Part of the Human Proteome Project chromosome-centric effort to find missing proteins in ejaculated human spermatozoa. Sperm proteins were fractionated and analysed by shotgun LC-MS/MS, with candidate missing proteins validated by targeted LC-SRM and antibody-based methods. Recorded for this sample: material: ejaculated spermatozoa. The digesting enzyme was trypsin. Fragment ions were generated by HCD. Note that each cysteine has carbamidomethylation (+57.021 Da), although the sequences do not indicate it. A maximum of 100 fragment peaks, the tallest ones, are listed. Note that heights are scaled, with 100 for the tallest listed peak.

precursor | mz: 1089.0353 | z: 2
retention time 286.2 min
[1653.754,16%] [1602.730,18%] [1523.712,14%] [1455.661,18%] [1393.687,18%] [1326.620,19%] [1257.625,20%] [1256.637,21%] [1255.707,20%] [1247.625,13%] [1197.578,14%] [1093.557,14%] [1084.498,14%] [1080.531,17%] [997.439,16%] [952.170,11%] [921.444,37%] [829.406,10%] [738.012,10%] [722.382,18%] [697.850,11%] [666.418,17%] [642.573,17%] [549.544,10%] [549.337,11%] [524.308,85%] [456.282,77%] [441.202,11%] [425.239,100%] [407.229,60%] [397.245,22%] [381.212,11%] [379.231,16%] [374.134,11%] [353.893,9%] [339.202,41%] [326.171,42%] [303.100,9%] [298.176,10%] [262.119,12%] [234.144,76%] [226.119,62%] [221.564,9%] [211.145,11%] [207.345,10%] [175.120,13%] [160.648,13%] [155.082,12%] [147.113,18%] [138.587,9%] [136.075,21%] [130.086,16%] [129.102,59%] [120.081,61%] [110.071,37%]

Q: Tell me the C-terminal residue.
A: It is lysine (K).

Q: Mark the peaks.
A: 147.113 = y1 | 234.144 = y2 | 722.382 = y6 | 1093.557 = y9 | 1256.637 = y10 | 1393.687 = y11 | 1653.754 = y13 | 326.171 = b3 | 425.239 = b4 | 524.308 = b5 | 921.444 = b8 | 1084.498 = b9 | 1197.578 = b10 | 1326.620 = b11 | 1455.661 = b12 | 1602.730 = b13 | 129.102 = y1-H2O | 130.086 = y1-NH3 | 407.229 = b4-H2O | 298.176 = a3 | 397.245 = a4 | 1080.531 = precursor-NH3++ | 262.119 = internal FN | 110.071 = immonium H | 120.081 = immonium F | 136.075 = immonium Y

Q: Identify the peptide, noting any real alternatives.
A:
1) [Gln->pyro-Glu]-QLTVVMEHYLEEFNNISK 99%

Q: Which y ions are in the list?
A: y1, y2, y6, y9, y10, y11 and y13.

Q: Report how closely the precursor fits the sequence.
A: Calculation gives m/z 1089.0328, hence an error of +2.3 ppm.

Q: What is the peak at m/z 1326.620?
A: The ion observed at m/z 1326.620 is b11. It represents the first 11 residues (QLTVVMEHYLE), charge 1+.

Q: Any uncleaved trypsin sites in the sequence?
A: It has none.